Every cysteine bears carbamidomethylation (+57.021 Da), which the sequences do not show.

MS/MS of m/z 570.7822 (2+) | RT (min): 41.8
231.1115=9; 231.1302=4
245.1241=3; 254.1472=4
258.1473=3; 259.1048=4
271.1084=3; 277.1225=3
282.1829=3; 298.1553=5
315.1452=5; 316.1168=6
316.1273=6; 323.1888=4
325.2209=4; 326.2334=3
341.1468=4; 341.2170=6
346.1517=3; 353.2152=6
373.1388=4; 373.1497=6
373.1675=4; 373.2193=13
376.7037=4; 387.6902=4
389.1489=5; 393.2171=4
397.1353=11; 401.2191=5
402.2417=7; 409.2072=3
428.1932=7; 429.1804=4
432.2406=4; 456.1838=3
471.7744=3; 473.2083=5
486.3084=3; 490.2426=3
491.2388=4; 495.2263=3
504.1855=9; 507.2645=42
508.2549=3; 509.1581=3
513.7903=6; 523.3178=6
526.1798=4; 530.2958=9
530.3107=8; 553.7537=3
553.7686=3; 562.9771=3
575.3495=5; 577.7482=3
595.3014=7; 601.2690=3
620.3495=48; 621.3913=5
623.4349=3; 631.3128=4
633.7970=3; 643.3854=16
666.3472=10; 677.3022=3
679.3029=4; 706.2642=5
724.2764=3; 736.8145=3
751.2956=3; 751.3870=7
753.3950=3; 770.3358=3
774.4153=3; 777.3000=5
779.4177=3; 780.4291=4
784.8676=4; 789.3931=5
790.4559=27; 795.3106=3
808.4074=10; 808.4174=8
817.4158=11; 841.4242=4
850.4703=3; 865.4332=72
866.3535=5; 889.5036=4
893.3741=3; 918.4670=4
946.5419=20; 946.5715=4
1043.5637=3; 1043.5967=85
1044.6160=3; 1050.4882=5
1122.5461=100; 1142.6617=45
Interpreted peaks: 865.4332 (y8), 620.3495 (y5), 507.2645 (y4), 504.1855 (b5-NH3), 808.4174 (y7), 751.3870 (y6), 373.1497 (b4-NH3), 316.1273 (b3-NH3), 315.1452 (b3-H2O), 259.1048 (b2-NH3), 393.2171 (y3), 490.2426 (y4-NH3)
Proposed sequence: QFGGMLNAFR (99%)
Modifications: none | Mass error: -4.2 ppm | Bond coverage: 6 of 9 | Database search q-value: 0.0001 | From protein: Aspartate--tRNA(Asp/Asn) ligase (aspS, Q9A734) | Taxon: Caulobacter vibrioides

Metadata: The sample originates from Caulobacter vibrioides NA1000. Digested with trypsin. Which instrument? timsTOF Pro.